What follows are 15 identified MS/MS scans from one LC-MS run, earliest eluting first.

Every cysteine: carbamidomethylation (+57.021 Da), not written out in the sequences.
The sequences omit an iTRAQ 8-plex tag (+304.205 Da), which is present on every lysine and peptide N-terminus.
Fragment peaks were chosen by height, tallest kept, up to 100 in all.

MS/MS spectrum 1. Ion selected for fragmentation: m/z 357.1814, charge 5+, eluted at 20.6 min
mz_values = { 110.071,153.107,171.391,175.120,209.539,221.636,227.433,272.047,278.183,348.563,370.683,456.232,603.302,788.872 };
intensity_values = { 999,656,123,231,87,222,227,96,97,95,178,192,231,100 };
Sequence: HLEM[+15.9949]NPHFGSHR
Assignment confidence: 0.99
Share of listed intensity explained: 55% | Cleavages seen: 5 of 11 | Neutral mass: 1780.871 Da
Peaks accounted for: 175.120 y1 +R | 456.232 y4 +GSH | 603.302 y5 +F | 370.683 y6++ +H | 278.183 b2++ +HL | 110.071 H immonium

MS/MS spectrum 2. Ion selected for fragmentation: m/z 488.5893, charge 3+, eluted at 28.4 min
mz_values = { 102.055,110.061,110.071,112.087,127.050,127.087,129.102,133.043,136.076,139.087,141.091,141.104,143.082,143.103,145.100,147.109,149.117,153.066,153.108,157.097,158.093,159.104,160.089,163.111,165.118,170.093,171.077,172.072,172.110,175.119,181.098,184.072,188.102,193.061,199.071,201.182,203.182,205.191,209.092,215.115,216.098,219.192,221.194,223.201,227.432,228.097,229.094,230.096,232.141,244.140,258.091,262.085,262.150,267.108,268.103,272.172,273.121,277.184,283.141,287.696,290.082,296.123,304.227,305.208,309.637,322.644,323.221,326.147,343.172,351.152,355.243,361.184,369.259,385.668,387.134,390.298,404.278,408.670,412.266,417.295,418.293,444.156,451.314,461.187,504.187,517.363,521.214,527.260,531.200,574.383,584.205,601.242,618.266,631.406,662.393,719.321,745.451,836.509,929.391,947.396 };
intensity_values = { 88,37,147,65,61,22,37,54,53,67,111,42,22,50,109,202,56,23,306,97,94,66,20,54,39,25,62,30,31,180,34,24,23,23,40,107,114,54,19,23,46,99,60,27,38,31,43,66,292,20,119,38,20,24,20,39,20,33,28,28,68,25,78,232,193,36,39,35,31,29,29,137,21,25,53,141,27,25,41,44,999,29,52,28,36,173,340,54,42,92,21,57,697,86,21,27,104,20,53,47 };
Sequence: LVGGNTPCEGR
Assignment confidence: 0.99
Share of listed intensity explained: 59% | Cleavages seen: 10 of 10 | Neutral mass: 1462.746 Da
Peaks accounted for: 175.119 y1 +R | 232.141 y2 +G | 361.184 y3 +E | 181.098 y3++ | 521.214 y4 +C | 618.266 y5 +P | 309.637 y5++ | 719.321 y6 +T | 947.396 y9 +GGN | 418.293 b1 +L | 517.363 b2 +V | 574.383 b3 +G | 631.406 b4 +G | 745.451 b5 +N | 158.093 y1-NH3 | 215.115 y2-NH3 | 343.172 y3-H2O | 504.187 y4-NH3 | 601.242 y5-NH3 | 351.152 y6-H2O++ | 408.670 y7-NH3++ | 929.391 y9-H2O | 390.298 a1 | 129.102 int VG-CO | 157.097 int VG | 172.072 int GN | 188.102 int NT-CO | 216.098 int NT | 229.094 int GGN | 230.096 int PC-CO | 258.091 int PC | 262.085 int CE-CO | 273.121 int GNT | 290.082 int CE | 387.134 int PCE | 444.156 int PCEG | 102.055 E immonium | 112.087 R-NH3 immonium | 133.043 C(cam) immonium

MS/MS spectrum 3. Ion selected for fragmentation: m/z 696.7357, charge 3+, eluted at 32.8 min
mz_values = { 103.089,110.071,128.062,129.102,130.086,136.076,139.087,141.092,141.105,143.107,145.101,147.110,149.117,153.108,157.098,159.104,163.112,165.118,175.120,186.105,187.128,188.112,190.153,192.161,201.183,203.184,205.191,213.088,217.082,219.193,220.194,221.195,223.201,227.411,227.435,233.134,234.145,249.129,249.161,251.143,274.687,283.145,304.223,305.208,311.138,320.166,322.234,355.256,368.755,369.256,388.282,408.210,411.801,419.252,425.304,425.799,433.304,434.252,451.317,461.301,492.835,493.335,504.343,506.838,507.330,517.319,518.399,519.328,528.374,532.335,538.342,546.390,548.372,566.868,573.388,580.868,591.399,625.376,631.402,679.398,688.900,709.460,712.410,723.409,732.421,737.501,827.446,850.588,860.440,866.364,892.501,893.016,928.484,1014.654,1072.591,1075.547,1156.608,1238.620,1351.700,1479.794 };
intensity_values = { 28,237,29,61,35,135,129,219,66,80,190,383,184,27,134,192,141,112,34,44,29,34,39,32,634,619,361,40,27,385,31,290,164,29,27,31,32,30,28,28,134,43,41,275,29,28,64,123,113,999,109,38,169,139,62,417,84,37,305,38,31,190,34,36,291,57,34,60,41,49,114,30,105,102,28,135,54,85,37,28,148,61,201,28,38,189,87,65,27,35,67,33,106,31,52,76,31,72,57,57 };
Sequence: KIYFTDSSSK
Assignment confidence: 0.99
Share of listed intensity explained: 34% | Cleavages seen: 9 of 9 | Neutral mass: 2087.185 Da
Peaks accounted for: 451.317 y1 +K | 538.342 y2 +S | 625.376 y3 +S | 712.410 y4 +S | 827.446 y5 +D | 928.484 y6 +T | 1075.547 y7 +F | 1238.620 y8 +Y | 1351.700 y9 +I | 737.501 b1 +K | 369.256 b1++ | 850.588 b2 +I | 425.799 b2++ | 507.330 b3++ +Y | 580.868 b4++ +F | 631.402 b5++ +T | 688.900 b6++ +D | 732.421 b7++ +S | 433.304 y1-H2O | 723.409 b7-H2O++ | 136.076 Y immonium | 305.208 tag ion

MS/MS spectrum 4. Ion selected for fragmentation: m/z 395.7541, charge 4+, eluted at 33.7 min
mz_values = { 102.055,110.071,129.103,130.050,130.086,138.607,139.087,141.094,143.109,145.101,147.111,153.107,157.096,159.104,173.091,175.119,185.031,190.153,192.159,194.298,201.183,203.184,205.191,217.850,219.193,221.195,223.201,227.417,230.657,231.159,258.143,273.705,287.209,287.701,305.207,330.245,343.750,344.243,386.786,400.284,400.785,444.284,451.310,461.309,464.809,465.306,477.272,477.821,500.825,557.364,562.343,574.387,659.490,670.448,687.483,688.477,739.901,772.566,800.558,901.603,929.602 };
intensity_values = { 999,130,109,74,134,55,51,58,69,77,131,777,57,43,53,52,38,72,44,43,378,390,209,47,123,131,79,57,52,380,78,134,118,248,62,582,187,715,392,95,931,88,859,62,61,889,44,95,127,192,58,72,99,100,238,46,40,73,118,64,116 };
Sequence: RIILEAEK
Assignment confidence: 0.99
Share of listed intensity explained: 53% | Cleavages seen: 7 of 7 | Neutral mass: 1578.987 Da
Peaks accounted for: 451.310 y1 +K | 461.309 b1 +R | 231.159 b1++ | 574.387 b2 +I | 287.701 b2++ | 687.483 b3 +I | 344.243 b3++ | 800.558 b4 +L | 400.785 b4++ | 929.602 b5 +E | 465.306 b5++ | 500.825 b6++ +A | 562.343 y2-H2O | 557.364 b2-NH3 | 670.448 b3-NH3 | 659.490 a3 | 772.566 a4 | 901.603 a5 | 102.055 E immonium

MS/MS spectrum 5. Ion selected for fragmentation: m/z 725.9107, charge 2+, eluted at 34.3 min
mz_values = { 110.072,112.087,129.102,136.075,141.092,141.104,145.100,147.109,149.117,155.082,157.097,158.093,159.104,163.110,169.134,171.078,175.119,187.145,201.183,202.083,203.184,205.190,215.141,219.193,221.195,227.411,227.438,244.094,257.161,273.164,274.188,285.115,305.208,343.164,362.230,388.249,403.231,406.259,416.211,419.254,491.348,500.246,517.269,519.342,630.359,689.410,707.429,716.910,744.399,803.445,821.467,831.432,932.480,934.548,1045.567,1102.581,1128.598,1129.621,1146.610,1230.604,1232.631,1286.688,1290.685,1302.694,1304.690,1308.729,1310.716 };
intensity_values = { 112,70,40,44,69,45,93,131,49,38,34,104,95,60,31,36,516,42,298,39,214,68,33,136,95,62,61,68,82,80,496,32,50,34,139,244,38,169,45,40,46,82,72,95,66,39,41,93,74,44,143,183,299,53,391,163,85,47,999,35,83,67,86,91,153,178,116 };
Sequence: TLTSNLNEVR
Assignment confidence: 0.99
Share of listed intensity explained: 41% | Cleavages seen: 9 of 9 | Neutral mass: 1449.807 Da
Peaks accounted for: 175.119 y1 +R | 274.188 y2 +V | 403.231 y3 +E | 517.269 y4 +N | 630.359 y5 +L | 744.399 y6 +N | 831.432 y7 +S | 932.480 y8 +T | 1045.567 y9 +L | 406.259 b1 +T | 519.342 b2 +L | 707.429 b4 +TS | 821.467 b5 +N | 934.548 b6 +L | 158.093 y1-NH3 | 257.161 y2-NH3 | 500.246 y4-NH3 | 689.410 b4-H2O | 803.445 b5-H2O | 491.348 a2 | 716.910 precursor-H2O++ | 343.164 int NEV | 416.211 int LTSN | 112.087 R-NH3 immonium

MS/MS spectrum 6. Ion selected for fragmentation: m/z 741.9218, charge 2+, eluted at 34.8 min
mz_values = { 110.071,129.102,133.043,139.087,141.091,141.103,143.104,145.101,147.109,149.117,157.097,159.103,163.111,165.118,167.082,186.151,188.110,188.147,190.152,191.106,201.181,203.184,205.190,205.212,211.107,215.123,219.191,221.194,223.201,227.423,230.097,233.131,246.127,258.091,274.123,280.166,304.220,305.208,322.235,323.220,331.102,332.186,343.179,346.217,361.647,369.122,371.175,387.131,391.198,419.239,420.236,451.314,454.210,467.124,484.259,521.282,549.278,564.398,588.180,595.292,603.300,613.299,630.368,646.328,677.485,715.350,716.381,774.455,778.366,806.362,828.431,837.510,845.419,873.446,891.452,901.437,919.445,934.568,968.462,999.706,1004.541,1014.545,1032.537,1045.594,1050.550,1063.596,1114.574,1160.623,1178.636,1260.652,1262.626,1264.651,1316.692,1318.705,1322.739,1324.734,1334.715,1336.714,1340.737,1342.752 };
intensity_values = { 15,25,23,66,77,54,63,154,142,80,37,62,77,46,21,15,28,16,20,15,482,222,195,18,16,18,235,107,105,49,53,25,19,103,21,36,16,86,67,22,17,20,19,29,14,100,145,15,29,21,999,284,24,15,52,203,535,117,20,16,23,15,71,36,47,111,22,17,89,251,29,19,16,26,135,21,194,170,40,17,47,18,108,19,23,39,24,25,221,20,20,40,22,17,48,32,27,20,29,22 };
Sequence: DEPCLLK
Assignment confidence: 0.99
Share of listed intensity explained: 47% | Cleavages seen: 6 of 6 | Neutral mass: 1481.829 Da
Peaks accounted for: 451.314 y1 +K | 564.398 y2 +L | 677.485 y3 +L | 837.510 y4 +C | 934.568 y5 +P | 1063.596 y6 +E | 420.236 b1 +D | 549.278 b2 +E | 646.328 b3 +P | 806.362 b4 +C | 919.445 b5 +L | 1032.537 b6 +L | 1045.594 y6-H2O | 901.437 b5-H2O | 521.282 a2 | 778.366 a4 | 891.452 a5 | 369.122 int EPC-H2O | 371.175 int PCL | 387.131 int EPC | 484.259 int PCLL | 133.043 C(cam) immonium | 305.208 tag ion

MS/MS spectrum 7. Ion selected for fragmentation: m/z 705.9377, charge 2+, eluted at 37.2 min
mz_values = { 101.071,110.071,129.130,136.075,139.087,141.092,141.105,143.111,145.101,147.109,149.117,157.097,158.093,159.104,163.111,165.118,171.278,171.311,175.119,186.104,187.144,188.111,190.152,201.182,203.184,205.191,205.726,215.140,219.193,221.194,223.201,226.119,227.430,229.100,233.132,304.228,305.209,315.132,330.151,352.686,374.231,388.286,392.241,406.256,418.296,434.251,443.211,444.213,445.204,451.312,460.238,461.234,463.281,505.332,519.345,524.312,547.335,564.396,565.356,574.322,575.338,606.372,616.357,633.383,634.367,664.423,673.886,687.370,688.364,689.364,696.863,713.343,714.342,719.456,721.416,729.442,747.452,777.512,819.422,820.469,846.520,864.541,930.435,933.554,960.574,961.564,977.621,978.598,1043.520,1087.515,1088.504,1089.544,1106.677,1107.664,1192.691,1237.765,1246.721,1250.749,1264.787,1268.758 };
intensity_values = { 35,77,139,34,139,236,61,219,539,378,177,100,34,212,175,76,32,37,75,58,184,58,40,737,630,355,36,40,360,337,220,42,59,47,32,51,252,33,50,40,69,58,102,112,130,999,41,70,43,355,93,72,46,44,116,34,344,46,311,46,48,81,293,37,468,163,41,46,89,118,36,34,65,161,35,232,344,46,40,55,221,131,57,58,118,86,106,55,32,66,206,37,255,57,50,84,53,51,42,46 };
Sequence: ELSLVNK
Assignment confidence: 0.99
Share of listed intensity explained: 35% | Cleavages seen: 6 of 6 | Protein: LIM domain and actin binding 1 (LIMA1, A0A452G7A1) | Neutral mass: 1409.861 Da
Peaks accounted for: 451.312 y1 +K | 565.356 y2 +N | 664.423 y3 +V | 777.512 y4 +L | 864.541 y5 +S | 977.621 y6 +L | 434.251 b1 +E | 547.335 b2 +L | 634.367 b3 +S | 747.452 b4 +L | 846.520 b5 +V | 960.574 b6 +N | 616.357 b3-H2O | 729.442 b4-H2O | 406.256 a1 | 519.345 a2 | 606.372 a3 | 719.456 a4 | 305.209 tag ion

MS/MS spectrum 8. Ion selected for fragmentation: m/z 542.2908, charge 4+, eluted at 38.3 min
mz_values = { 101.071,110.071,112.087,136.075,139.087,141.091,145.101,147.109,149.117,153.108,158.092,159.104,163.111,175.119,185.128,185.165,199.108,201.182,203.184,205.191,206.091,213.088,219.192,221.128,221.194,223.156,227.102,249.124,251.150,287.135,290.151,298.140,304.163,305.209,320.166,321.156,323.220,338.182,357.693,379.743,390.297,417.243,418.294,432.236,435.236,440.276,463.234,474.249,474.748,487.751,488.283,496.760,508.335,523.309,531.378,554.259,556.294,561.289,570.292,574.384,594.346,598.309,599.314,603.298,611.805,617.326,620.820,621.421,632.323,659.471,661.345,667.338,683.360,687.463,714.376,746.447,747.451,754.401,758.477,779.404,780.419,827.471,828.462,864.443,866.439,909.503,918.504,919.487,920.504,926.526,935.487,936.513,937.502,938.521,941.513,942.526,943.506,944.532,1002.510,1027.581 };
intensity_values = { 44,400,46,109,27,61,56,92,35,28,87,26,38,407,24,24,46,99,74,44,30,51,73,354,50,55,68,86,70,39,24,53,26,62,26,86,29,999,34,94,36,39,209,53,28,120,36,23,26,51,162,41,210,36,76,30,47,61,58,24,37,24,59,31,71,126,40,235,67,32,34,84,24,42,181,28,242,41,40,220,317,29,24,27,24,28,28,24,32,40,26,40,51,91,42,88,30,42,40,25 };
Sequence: TFAYTNHTVLPEALER
Assignment confidence: 0.99
Share of listed intensity explained: 39% | Cleavages seen: 10 of 15 | Neutral mass: 2165.134 Da
Peaks accounted for: 175.119 y1 +R | 304.163 y2 +E | 417.243 y3 +L | 488.283 y4 +A | 617.326 y5 +E | 714.376 y6 +P | 357.693 y6++ | 827.471 y7 +L | 926.526 y8 +V | 1027.581 y9 +T | 1002.510 b6 | 570.292 b7++ +H | 620.820 b8++ +T | 158.092 y1-NH3 | 287.135 y2-NH3 | 599.314 y5-H2O | 909.503 y8-NH3 | 561.289 b7-H2O++ | 611.805 b8-H2O++ | 661.345 b9-H2O++ | 298.140 int PEA | 338.182 int HTV | 110.071 H immonium | 112.087 R-NH3 immonium | 136.075 Y immonium

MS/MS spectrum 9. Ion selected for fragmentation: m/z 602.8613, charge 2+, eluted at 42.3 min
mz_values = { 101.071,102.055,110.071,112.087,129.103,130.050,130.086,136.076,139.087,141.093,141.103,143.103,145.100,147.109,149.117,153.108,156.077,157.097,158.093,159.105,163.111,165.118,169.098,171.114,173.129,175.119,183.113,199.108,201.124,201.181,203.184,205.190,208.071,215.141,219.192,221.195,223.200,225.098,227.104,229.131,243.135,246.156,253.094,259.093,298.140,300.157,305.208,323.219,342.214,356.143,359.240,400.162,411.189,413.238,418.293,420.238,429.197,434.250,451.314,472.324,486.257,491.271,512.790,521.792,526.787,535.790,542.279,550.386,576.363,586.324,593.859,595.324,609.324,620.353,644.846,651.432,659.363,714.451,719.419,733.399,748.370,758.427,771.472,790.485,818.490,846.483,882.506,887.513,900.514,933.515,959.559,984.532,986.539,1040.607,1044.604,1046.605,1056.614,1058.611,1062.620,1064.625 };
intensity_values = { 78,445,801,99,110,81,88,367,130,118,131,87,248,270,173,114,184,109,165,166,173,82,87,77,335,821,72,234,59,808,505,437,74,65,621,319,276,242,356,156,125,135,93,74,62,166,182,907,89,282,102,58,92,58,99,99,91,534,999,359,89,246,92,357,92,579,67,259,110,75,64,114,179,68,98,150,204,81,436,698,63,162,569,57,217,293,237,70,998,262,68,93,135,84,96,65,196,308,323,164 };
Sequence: EGLELLAR
Assignment confidence: 0.95
Share of listed intensity explained: 23% | Cleavages seen: 6 of 7 | Neutral mass: 1203.708 Da
Peaks accounted for: 175.119 y1 +R | 246.156 y2 +A | 359.240 y3 +L | 472.324 y4 +L | 714.451 y6 +LE | 771.472 y7 +G | 434.250 b1 +E | 491.271 b2 +G | 733.399 b4 +LE | 846.483 b5 +L | 959.559 b6 +L | 158.093 y1-NH3 | 229.131 y2-NH3 | 342.214 y3-NH3 | 576.363 a3 | 818.490 a5 | 593.859 precursor-H2O++ | 102.055 E immonium | 112.087 R-NH3 immonium

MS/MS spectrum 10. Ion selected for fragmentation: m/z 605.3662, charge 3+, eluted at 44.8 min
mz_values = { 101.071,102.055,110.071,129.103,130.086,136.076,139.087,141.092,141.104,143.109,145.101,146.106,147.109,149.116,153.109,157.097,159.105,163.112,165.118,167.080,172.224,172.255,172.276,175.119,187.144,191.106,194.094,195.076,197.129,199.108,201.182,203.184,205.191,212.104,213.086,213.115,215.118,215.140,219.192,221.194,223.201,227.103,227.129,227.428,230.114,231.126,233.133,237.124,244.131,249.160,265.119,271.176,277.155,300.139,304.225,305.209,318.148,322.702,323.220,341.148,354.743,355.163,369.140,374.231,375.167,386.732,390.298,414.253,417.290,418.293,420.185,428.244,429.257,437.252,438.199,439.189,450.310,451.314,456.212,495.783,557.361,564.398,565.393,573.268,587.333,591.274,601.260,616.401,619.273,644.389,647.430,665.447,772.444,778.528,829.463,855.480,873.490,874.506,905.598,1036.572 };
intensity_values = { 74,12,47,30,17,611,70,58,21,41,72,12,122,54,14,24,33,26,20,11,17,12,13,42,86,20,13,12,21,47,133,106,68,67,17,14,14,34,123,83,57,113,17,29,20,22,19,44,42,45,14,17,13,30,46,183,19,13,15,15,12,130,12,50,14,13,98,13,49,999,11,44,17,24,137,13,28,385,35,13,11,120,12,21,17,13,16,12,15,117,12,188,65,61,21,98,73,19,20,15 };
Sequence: IPEQTYITLK
Assignment confidence: 0.99
Share of listed intensity explained: 52% | Cleavages seen: 8 of 9 | Neutral mass: 1813.077 Da
Peaks accounted for: 451.314 y1 +K | 564.398 y2 +L | 665.447 y3 +T | 778.528 y4 +I | 418.293 b1 +I | 644.389 b3 +PE | 772.444 b4 +Q | 873.490 b5 +T | 647.430 y3-H2O | 855.480 b5-H2O | 390.298 a1 | 230.114 int QT | 249.160 int YI-CO | 265.119 int TY | 277.155 int YI | 101.071 Q immonium | 102.055 E immonium | 136.076 Y immonium | 305.209 tag ion

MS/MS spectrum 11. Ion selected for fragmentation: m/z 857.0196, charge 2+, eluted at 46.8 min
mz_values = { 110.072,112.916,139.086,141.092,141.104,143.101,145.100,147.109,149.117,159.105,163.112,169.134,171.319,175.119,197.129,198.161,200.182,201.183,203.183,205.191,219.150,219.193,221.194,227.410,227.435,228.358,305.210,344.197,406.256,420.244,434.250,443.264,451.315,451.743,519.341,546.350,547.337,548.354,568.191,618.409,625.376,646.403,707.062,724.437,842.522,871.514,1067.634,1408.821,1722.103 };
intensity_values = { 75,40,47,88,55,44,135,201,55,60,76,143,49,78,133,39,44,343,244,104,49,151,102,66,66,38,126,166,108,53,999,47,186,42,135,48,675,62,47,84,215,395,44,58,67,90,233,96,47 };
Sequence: EIVPVFVSSK
Assignment confidence: 0.99
Share of listed intensity explained: 55% | Cleavages seen: 7 of 9 | Neutral mass: 1712.025 Da
Peaks accounted for: 451.315 y1 +K | 625.376 y3 +SS | 724.437 y4 +V | 871.514 y5 +F | 1067.634 y7 +PV | 434.250 b1 +E | 547.337 b2 +I | 646.403 b3 +V | 842.522 b5 +PV | 406.256 a1 | 519.341 a2 | 618.409 a3 | 344.197 int PVF | 443.264 int VPVF | 305.210 tag ion

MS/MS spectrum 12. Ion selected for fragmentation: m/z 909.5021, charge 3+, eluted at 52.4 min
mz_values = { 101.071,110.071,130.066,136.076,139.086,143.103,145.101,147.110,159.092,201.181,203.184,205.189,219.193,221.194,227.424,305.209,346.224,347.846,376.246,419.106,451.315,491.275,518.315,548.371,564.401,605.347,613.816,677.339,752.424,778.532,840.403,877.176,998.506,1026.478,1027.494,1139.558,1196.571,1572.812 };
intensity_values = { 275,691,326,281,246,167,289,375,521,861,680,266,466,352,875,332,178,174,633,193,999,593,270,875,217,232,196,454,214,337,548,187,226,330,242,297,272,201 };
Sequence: ADGEYWLGLQNM[+15.9949]HLLTLK
Assignment confidence: 0.90
Share of listed intensity explained: 46% | Cleavages seen: 10 of 17 | Neutral mass: 2725.484 Da
Peaks accounted for: 451.315 y1 +K | 564.401 y2 +L | 778.532 y4 +LT | 376.246 b1 +A | 491.275 b2 +D | 677.339 b4 +GE | 840.403 b5 +Y | 1026.478 b6 +W | 1139.558 b7 +L | 1196.571 b8 +G | 101.071 Q immonium | 110.071 H immonium | 136.076 Y immonium | 159.092 W immonium | 305.209 tag ion

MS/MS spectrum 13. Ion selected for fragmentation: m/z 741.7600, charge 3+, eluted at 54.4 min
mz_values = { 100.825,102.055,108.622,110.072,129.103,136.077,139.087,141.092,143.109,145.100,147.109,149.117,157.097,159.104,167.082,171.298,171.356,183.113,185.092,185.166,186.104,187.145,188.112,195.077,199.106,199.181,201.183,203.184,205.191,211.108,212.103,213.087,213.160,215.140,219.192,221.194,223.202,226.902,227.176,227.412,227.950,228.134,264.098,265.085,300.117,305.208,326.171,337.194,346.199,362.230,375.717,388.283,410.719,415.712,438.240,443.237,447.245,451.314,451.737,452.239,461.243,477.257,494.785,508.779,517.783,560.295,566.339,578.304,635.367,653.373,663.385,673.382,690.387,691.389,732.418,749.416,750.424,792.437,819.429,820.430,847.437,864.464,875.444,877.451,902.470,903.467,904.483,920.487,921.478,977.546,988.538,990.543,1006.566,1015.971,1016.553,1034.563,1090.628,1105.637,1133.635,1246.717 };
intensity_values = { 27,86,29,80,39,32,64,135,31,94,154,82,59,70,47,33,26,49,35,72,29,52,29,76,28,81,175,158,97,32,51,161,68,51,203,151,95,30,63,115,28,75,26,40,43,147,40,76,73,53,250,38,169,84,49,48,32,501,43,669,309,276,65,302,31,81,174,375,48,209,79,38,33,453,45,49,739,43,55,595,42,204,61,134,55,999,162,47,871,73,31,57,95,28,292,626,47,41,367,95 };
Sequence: GDTLETLVLLNPSDK
Assignment confidence: 0.99
Share of listed intensity explained: 61% | Cleavages seen: 14 of 14 | Neutral mass: 2222.258 Da
Peaks accounted for: 451.314 y1 +K | 566.339 y2 +D | 653.373 y3 +S | 750.424 y4 +P | 375.717 y4++ | 864.464 y5 +N | 977.546 y6 +L | 1090.628 y7 +L | 362.230 b1 +G | 477.257 b2 +D | 578.304 b3 +T | 691.389 b4 +L | 820.430 b5 +E | 921.478 b6 +T | 1034.563 b7 +L | 1133.635 b8 +V | 1246.717 b9 +L | 635.367 y3-H2O | 732.418 y4-H2O | 847.437 y5-NH3 | 560.295 b3-H2O | 673.382 b4-H2O | 903.467 b6-H2O | 1016.553 b7-H2O | 792.437 a5 | 1006.566 a7 | 1105.637 a8 | 157.097 int PS-CO | 167.082 int PS-H2O | 185.092 int PS | 199.181 int LL-CO | 212.103 int NP | 213.160 int LV | 227.176 int LL | 228.134 int LN | 300.117 int PSD | 102.055 E immonium | 305.208 tag ion

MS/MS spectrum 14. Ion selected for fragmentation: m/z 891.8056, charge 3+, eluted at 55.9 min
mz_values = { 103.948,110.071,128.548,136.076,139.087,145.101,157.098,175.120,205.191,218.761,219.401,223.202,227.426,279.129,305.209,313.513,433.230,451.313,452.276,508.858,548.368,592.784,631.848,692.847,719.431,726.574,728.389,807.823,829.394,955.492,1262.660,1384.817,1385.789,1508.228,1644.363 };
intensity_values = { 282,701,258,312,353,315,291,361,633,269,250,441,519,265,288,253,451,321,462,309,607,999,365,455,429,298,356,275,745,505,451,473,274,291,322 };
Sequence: FFEHFGDLSSADAILGNPK
Assignment confidence: 0.99
Share of listed intensity explained: 41% | Cleavages seen: 9 of 18 | Neutral mass: 2672.395 Da
Peaks accounted for: 451.313 y1 +K | 548.368 y2 +P | 719.431 y4 +GN | 452.276 b1 +F | 728.389 b3 +FE | 433.230 b4++ +H | 592.784 b7++ +FGD | 692.847 b9++ +LS | 829.394 b12++ +SAD | 110.071 H immonium | 305.209 tag ion

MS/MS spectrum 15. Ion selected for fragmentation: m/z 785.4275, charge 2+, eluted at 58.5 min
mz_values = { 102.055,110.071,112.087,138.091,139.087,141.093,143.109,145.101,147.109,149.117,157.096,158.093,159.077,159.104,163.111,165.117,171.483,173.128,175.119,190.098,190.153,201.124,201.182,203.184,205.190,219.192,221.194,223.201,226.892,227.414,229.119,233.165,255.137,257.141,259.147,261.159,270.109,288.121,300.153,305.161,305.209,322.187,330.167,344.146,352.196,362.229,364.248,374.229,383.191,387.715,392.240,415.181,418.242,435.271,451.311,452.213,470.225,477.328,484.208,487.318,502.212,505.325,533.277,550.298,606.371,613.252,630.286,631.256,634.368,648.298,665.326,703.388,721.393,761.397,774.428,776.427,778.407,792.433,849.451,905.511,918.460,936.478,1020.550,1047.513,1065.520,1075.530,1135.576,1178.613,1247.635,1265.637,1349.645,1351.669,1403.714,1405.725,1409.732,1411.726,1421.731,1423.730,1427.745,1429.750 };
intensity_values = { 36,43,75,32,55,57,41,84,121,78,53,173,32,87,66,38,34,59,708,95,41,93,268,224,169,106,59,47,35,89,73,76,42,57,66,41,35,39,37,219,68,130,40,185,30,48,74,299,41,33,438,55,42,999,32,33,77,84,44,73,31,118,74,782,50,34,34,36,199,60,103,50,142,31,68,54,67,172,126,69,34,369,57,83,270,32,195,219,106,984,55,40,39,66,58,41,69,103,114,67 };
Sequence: SIESALDDLFR
Assignment confidence: 0.99
Share of listed intensity explained: 58% | Cleavages seen: 10 of 10 | Protein: Agrin (AGRN, A0A452DTQ8) | Neutral mass: 1568.840 Da
Peaks accounted for: 175.119 y1 +R | 322.187 y2 +F | 435.271 y3 +L | 550.298 y4 +D | 665.326 y5 +D | 778.407 y6 +L | 849.451 y7 +A | 936.478 y8 +S | 1065.520 y9 +E | 1178.613 y10 +I | 392.240 b1 +S | 505.325 b2 +I | 634.368 b3 +E | 792.433 b5 +SA | 1020.550 b7 +LD | 1135.576 b8 +D | 158.093 y1-NH3 | 305.161 y2-NH3 | 418.242 y3-NH3 | 533.277 y4-NH3 | 648.298 y5-NH3 | 918.460 y8-H2O | 1047.513 y9-H2O | 487.318 b2-H2O | 703.388 b4-H2O | 774.428 b5-H2O | 364.248 a1 | 477.328 a2 | 606.371 a3 | 776.427 precursor-H2O++ | 159.077 int SA | 201.124 int LD-CO | 229.119 int LD | 233.165 int LF-CO | 261.159 int LF | 270.109 int ESA-H2O | 288.121 int ESA | 300.153 int ALD | 330.167 int IES | 344.146 int LDD | 415.181 int ALDD | 102.055 E immonium | 112.087 R-NH3 immonium

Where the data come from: Taxon: Capra hircus. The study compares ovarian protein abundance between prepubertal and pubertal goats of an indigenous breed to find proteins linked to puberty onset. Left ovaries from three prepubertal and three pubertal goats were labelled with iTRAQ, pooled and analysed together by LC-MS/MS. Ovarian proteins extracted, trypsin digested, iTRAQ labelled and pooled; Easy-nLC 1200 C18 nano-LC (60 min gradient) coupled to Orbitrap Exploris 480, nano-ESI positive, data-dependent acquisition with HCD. The sample: strain: Anhui white goat; material: ovary; itraq mix: prepubertal and pubertal ovaries. The digest was prepared with trypsin.